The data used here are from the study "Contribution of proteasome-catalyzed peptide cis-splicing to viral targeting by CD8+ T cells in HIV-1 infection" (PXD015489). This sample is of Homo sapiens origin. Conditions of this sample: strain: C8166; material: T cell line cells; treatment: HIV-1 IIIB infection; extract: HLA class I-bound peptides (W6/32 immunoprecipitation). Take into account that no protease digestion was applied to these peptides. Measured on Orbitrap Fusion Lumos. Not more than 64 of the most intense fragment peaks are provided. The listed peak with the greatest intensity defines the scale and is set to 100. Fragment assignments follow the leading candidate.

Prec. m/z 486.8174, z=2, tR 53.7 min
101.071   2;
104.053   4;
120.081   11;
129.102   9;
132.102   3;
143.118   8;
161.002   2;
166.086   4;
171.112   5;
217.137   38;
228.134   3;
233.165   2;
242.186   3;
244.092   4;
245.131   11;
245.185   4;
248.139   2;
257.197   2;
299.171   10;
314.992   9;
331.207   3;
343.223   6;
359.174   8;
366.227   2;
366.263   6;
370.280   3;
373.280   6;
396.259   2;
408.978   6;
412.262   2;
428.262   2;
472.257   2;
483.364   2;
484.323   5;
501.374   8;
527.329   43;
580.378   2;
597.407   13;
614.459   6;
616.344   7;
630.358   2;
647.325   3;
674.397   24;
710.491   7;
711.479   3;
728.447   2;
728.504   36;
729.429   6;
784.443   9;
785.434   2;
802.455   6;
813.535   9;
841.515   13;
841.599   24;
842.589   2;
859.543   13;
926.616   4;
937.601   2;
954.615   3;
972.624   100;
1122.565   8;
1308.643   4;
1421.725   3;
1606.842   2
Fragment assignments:
  132.102 y1
  245.185 y2
  373.280 y3
  501.374 y4
  614.459 y5
  728.504 y6
  245.131 b2
  359.174 b3
  472.257 b4
  728.447 b6
  483.364 y4-H2O
  711.479 y6-NH3
  412.262 b7-H2O++
  217.137 a2
  972.624 prec
  370.280 int. LKK
  484.323 int. NLKK
  104.053 immonium M
Leading candidate: MLNLKKLL (99%)
Mods: none
Theoretical neutral mass: 971.6202 Da
Matched intensity: 43%
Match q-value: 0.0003
From protein: Ubiquitin carboxyl-terminal hydrolase 10 (USP10, Q14694)
Protein positions: 539-546
Protein's organism: Homo sapiens
Residues the ladder does not order: M1-L2